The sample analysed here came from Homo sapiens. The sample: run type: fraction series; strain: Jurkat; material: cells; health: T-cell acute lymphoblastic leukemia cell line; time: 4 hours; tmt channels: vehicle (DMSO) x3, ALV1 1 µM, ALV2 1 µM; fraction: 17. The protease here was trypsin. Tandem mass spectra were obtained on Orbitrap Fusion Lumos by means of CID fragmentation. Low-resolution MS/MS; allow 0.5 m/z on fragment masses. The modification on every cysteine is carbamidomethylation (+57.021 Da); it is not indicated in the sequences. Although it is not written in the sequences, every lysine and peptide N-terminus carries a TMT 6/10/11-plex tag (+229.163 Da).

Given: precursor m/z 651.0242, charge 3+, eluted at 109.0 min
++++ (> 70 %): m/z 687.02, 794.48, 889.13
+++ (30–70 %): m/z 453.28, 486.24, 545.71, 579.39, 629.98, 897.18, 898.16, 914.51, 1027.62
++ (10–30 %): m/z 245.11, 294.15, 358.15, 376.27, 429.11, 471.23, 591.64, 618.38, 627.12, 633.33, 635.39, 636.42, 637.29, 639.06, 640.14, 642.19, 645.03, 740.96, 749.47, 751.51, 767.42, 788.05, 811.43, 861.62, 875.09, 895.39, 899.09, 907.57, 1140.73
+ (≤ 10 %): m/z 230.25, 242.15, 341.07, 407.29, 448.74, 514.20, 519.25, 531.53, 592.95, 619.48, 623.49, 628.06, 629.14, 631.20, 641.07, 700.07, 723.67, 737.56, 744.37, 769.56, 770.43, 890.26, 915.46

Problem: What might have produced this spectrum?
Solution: FSDSTFLLPSRPAQR
Reliability: 0.99

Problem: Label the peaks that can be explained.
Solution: y4-H2O 453.28; y4 471.23; b7²⁺ 514.20; y9²⁺ 519.25; b3 579.39; y10²⁺ 592.95; y12²⁺ 687.02; b11²⁺ 740.96; y13²⁺ 744.37; b5-H2O 749.47; b5 767.42; y14²⁺ 788.05; y7 811.43; b14²⁺ 889.13; y8-NH3 907.57; b6 914.51; b6+i 915.46; b7 1027.62; b8 1140.73

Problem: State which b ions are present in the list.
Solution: b3, b5, b6, b7, b8, b11 and b14.

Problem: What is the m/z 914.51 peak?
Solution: The ion observed at m/z 914.51 is b6. It represents the first 6 residues (FSDSTF), charge 1+.